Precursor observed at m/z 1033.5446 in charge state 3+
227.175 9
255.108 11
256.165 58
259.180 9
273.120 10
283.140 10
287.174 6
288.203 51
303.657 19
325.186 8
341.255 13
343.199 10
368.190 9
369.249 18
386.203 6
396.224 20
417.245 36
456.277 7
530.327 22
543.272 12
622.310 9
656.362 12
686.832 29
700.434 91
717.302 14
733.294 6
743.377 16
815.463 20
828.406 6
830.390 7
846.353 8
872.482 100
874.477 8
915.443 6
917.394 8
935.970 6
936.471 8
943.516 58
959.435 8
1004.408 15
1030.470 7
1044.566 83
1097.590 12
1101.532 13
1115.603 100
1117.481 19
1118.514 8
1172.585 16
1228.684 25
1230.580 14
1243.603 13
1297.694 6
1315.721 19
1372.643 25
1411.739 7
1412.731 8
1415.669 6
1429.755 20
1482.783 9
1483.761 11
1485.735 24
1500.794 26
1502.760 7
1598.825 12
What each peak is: y2 (288.203); y3 (417.245); y4 (530.327); y6 (700.434); y7 (815.463); y8 (872.482); y9 (943.516); y10 (1044.566); y11 (1115.603); y12 (1228.684); y13 (1315.721); y14 (1429.755); y15 (1500.794); b3 (256.165); b4 (369.249); b5 (456.277); b7 (656.362); b9 (828.406); b10 (915.443); b11 (1101.532); b12 (1172.585); b13 (1243.603); b13^2+ (622.310); b14 (1372.643); b14^2+ (686.832); b15 (1485.735); b15^2+ (743.377); b16 (1598.825); b19^2+ (935.970); y11-H2O (1097.590); y13-H2O (1297.694); y14-H2O (1411.739); y14-NH3 (1412.731); y15-H2O (1482.783); y15-NH3 (1483.761); a4 (341.255); int. II (227.175); int. ANS-H2O (255.108); int. ANS (273.120); int. IANS (386.203); b19^2+ isotope (936.471)
Sequence: AAIISAEGDSK[+58.0055]AAELIANSLATAGDGLIELR [75%] / something unlisted [25%]
Precursor neutral mass: 3097.612 Da

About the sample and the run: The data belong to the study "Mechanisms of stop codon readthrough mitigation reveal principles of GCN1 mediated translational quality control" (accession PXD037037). The study's record names Caenorhabditis elegans and Homo sapiens. Protease: trypsin. Fragmentation by HCD; spectra measured on Q Exactive HF.